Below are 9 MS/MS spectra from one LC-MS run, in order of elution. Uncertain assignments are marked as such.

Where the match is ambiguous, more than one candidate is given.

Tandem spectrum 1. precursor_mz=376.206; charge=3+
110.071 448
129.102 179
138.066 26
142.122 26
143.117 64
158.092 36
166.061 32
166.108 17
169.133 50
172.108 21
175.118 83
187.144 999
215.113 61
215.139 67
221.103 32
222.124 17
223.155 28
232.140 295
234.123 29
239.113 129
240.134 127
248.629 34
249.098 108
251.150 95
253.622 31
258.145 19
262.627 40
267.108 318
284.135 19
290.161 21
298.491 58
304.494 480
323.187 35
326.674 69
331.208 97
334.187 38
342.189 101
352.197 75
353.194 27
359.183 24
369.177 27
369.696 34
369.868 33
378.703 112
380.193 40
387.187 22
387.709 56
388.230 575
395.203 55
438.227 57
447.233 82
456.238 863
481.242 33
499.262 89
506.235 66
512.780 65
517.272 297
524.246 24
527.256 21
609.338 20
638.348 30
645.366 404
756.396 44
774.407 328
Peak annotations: y1 +R 175.118, y2 +G 232.140, y3 +V 331.208, y3++ 166.108, y4 +G 388.230, y5 +E 517.272, y6 +K 645.366, y6++ 323.187, y7 +E 774.407, y7++ 387.709, y8++ +H 456.238, y8+++ 304.494, y9++ +L 512.780, y9+++ 342.189, b2 +TL 215.139, b3 +H 352.197, b4 +E 481.242, b5 +K 609.338, b6++ +E 369.696, y1-NH3 158.092, y2-NH3 215.113, y5-H2O 499.262, y7-H2O 756.396, y7-H2O++ 378.703, y8-H2O++ 447.233, b3-H2O 334.187, a2 187.144, precursor-H2O+++ 369.868, LH-CO internal 223.155, HE-CO internal 239.113, EK-H2O internal 240.134, HE-H2O internal 249.098, LH internal 251.150, EK internal 258.145, HE internal 267.108, EKE-H2O internal 369.177, LHE internal 380.193, EKE internal 387.187, HEK internal 395.203, HEKE internal 524.246, imm(H) 110.071
ID: TLHEKEGVGR isolated at M+1
Assignment confidence: confident
Next best: none close
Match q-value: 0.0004 | Organism: [Clostridium] asparagiforme

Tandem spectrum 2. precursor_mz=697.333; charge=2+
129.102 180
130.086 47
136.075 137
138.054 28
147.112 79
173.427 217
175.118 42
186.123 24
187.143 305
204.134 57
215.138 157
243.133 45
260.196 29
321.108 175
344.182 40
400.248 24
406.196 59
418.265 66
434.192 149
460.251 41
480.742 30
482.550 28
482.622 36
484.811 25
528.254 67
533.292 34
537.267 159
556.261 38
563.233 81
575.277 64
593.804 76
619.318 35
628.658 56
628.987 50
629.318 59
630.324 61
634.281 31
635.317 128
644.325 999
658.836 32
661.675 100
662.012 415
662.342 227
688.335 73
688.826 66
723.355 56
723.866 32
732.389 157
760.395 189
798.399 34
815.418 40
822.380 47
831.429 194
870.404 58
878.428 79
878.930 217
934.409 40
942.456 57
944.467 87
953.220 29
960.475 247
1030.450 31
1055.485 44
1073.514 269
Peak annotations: y1 +K 147.112, y2 +G 204.134, y4 +QQ 460.251, y5 +D 575.277, y7 +GK 760.395, y8 +A 831.429, y9 +E 960.475, y9++ 480.742, b2 +(fo)-EY 321.108, b3 +I 434.192, b4 +E 563.233, b8 934.409, y1-H2O 129.102, y1-NH3 130.086, y2-H2O 186.123, y9-H2O 942.456, a3 406.196, precursor-H2O++ 688.335, precursor-NH3++ 688.826, imm(Y) 136.075
ID: (fo)-EYIEAGKDQQGK
Assignment confidence: fairly confident
Next best: none close
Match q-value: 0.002 | Organism: Enterocloster citroniae

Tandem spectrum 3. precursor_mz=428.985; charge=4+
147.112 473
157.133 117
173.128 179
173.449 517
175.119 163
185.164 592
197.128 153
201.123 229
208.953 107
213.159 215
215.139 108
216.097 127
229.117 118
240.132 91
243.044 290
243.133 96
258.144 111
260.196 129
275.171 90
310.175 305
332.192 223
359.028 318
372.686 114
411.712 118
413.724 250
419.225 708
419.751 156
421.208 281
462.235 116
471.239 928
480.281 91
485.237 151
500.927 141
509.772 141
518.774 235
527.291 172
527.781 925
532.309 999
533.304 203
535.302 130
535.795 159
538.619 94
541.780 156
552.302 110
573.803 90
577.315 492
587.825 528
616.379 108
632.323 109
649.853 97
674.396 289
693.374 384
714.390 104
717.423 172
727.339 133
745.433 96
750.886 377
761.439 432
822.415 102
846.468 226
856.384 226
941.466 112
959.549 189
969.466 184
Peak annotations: -
ID: no reliable match

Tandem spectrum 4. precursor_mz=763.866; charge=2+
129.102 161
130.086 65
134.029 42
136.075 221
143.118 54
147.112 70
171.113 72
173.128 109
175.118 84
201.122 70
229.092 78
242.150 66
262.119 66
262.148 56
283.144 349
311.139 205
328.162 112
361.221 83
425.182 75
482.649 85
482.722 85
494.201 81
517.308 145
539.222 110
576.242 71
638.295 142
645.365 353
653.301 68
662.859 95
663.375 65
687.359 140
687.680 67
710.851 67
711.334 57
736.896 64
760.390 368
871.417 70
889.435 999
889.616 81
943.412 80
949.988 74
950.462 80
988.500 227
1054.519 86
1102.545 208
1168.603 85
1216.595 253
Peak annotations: y1 +R 175.118, y2 +S 262.148, y3 +V 361.221, y4 +K(fo) 517.308, y6 +GA 645.365, y7 +D 760.390, y8 +E 889.435, y9 +V 988.500, y10 +N 1102.545, y11 +N 1216.595, b2 +YF 311.139, b3 +N 425.182, b4 +N 539.222, b5 +V 638.295, y8-H2O 871.417, a2 283.144, NN internal 229.092, FN internal 262.119, NNV internal 328.162, imm(Y) 136.075
ID: YFNNVEDGAK(fo)VSR
Assignment confidence: fairly confident
Next best: none close
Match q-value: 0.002 | Organism: Enterocloster citroniae

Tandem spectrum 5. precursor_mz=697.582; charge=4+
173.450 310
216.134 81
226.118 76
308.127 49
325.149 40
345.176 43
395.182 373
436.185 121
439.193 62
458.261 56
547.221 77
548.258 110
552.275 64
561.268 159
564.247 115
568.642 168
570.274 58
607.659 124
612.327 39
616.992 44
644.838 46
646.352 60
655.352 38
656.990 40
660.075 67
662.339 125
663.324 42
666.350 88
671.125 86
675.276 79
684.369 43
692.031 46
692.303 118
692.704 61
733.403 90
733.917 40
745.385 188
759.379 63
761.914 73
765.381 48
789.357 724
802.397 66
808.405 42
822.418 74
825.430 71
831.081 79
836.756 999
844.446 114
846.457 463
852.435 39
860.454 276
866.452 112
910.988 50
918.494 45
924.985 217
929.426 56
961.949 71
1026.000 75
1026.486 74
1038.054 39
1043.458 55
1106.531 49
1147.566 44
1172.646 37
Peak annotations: -
ID: unassigned

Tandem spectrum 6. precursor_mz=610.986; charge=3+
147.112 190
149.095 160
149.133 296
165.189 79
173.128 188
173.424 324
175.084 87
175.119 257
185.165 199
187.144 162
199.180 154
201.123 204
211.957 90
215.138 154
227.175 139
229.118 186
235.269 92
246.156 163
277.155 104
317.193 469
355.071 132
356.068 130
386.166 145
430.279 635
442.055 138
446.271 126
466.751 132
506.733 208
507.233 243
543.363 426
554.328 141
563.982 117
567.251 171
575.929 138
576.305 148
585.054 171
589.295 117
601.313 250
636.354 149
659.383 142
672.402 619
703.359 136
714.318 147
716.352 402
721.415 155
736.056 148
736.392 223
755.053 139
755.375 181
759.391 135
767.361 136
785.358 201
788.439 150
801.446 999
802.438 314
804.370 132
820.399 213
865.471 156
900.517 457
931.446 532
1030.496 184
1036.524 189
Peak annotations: y1 +R 175.119, y2 +A 246.156, y3 +A 317.193, y4 +I 430.279, y5 +L 543.363, y6 +E 672.402, y7 +E 801.446, y8 +V 900.517, b5 601.313, b6 +D 716.352, b8 +SQ 931.446, b9 +V 1030.496, b7-H2O 785.358, b15-NH3++ 820.399, TL-CO internal 187.144, LI-CO internal 199.180, LD-CO internal 201.123, TL internal 215.138, LI internal 227.175, LD internal 229.118
ID: K(cm)AETLDSQVEELIAAR
Assignment confidence: leaning
Next best: none close

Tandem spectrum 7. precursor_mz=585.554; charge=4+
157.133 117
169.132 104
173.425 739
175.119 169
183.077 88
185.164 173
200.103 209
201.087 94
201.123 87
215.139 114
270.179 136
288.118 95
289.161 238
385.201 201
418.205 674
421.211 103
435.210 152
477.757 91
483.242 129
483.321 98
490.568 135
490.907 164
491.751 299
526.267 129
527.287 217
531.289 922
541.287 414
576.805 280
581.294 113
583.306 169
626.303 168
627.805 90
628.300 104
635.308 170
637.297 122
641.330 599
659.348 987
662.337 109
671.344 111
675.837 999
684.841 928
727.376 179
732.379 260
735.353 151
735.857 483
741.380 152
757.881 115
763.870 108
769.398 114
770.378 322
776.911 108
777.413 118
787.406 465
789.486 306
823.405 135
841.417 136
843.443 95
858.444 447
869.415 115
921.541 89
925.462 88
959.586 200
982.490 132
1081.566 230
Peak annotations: y1 +R 175.119, y2 +N 289.161, y3 +E 418.205, y4 +L 531.289, y5 +Q 659.348, y6 +Q 787.406, y7 +A 858.444, b7 869.415, b7++ 435.210, b8 +L 982.490, b8++ 491.751, b9 +V 1081.566, b9++ 541.287, b10++ +A 576.805, b11++ +E 641.330, b12++ +S 684.841, b13++ +I 741.380, b14++ +A 776.911, y6-H2O 769.398, y6-NH3 770.378, y6-H2O++ 385.201, y7-NH3 841.417, y7-NH3++ 421.211, y8-NH3++ 477.757, b8-NH3++ 483.242, b12-H2O++ 675.837, b13-H2O++ 732.379, precursor-NH3++++ 581.294, AE-H2O internal 183.077, AQ internal 200.103, AE internal 201.087, SI internal 201.123, AES internal 288.118, b14++ iso1 777.413
ID: RPDK(cm)DAQLVAESIAQQLENR
Assignment confidence: leaning
Next best: none close

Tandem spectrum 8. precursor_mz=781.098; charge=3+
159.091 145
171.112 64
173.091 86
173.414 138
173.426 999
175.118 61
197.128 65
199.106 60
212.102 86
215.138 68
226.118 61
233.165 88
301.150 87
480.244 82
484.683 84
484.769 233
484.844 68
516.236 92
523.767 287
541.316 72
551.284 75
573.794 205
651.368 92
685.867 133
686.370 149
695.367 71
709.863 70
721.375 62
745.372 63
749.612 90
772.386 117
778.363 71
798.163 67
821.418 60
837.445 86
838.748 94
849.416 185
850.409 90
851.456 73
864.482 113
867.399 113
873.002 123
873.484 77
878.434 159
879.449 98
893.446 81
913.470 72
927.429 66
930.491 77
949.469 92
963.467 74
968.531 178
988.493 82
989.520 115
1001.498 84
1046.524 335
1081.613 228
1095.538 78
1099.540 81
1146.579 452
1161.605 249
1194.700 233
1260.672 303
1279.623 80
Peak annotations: y8 849.416, y11 +PTV 1146.579, y11++ 573.794, b8 968.531, b8++ 484.769, b9 +I 1081.613, b9++ 541.316, b10 +I 1194.700, VNS internal 301.150, imm(W) 159.091
ID: VGIRNEIWIIPTVGC[+58.0055]VNSIAK isolated at M+1
Assignment confidence: tentative
Next best: none close

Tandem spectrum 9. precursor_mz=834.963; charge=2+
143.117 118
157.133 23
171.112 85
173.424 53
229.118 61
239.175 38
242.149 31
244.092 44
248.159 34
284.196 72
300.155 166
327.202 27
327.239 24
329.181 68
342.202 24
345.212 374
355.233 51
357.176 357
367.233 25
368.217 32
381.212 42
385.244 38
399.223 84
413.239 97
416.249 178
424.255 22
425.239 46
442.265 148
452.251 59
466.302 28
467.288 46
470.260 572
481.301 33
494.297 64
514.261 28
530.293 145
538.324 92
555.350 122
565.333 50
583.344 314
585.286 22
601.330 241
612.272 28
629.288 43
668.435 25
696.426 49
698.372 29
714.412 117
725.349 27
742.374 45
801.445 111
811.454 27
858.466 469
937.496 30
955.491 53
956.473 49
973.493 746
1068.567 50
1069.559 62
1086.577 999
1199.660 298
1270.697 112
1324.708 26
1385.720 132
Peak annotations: y2 +TK 248.159, y3 +P 345.212, y4 +A 416.249, y5 +N 530.293, y6 +A 601.330, y7 +I 714.412, y8 +S 801.445, y9 +G 858.466, y10 +D 973.493, y11 +L 1086.577, y12 +I 1199.660, y13 +A 1270.697, y14 +D 1385.720, b2 +GI 171.112, b3 +I 284.196, b4 +D 399.223, b5 +A 470.260, b6 +I 583.344, b7 +L 696.426, b8 +D 811.454, b14 1324.708, y3-H2O 327.202, y10-NH3 956.473, y11-H2O 1068.567, y11-NH3 1069.559, b4-H2O 381.212, b5-H2O 452.251, b6-H2O 565.333, b10-H2O 937.496, a2 143.117, a5 442.265, a6 555.350, a7 668.435, ID internal 229.118, IDA internal 300.155, GSIA internal 329.181, IID internal 342.202, IIDA internal 413.239
ID: GIIDAILDGSIANAPTK
Assignment confidence: leaning
Next best: none close

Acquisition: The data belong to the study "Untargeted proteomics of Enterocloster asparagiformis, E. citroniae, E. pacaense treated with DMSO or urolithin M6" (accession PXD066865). Experimental condition: material: cell lysate; treatment: vehicle (DMSO); time: 4 h. Proteins were proteolysed with trypsin. The measurements were made on Orbitrap Fusion.